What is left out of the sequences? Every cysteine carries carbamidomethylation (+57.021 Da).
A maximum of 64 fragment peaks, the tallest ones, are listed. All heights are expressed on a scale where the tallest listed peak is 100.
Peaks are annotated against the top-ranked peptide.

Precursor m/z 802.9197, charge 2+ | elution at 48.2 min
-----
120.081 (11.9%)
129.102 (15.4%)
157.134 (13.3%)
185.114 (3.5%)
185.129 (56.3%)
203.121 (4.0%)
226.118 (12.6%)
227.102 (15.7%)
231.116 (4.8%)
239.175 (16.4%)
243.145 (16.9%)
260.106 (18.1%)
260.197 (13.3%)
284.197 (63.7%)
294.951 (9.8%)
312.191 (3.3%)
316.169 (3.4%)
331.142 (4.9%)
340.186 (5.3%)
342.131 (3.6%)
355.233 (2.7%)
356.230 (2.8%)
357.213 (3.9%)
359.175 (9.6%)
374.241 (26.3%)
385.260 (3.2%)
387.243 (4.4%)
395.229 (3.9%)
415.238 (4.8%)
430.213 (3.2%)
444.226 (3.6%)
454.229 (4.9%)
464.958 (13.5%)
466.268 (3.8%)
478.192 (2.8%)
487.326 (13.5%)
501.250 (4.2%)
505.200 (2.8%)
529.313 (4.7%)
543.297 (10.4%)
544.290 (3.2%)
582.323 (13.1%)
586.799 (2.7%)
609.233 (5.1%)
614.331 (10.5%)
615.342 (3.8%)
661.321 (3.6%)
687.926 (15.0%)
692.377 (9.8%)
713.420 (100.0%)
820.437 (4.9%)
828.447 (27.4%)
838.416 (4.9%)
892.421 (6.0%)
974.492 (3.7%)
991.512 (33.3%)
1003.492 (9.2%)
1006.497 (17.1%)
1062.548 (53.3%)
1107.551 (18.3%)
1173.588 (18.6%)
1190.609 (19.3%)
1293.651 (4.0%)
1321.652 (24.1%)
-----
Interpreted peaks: 260.197 (y(2)), 374.241 (y(3)), 487.326 (y(4)), 713.420 (y(6)), 828.447 (y(7)), 991.512 (y(8)), 1062.548 (y(9)), 1190.609 (y(10)), 1321.652 (y(11)), 661.321 (y(11)++), 185.129 (b(2)), 284.197 (b(3)), 415.238 (b(4)), 543.297 (b(5)), 614.331 (b(6)), 892.421 (b(8)), 356.230 (y(3)-H2O), 357.213 (y(3)-NH3), 974.492 (y(8)-NH3), 1173.588 (y(10)-NH3), 586.799 (y(10)-H2O++), 157.134 (a(2)), 387.243 (a(4)), 203.121 (internal-VM-CO), 227.102 (internal-PE), 231.116 (internal-VM), 243.145 (internal-NK), 260.106 (internal-MQ), 331.142 (internal-MQA), 340.186 (internal-PEI), 342.131 (internal-DPE), 359.175 (internal-VMQ), 430.213 (internal-AVMQ), 454.229 (internal-PEIN), 478.192 (internal-QAYD), 582.323 (internal-PEINK)
Rank 1: LAVMQAYDPEINKL, 0.99
Modifications: none; Chemical formula: C72H117N17O22S; Theoretical neutral mass: 1603.8280 Da; Cleavages seen: 10 of 13; From protein: E3 ubiquitin-protein ligase TRIM13 (TRIM13, O60858); Taxon: Homo sapiens; Residues the ladder does not order: L1-A2, P9-E10, K13-L14

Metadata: Species: Homo sapiens. Peptides were fragmented with HCD.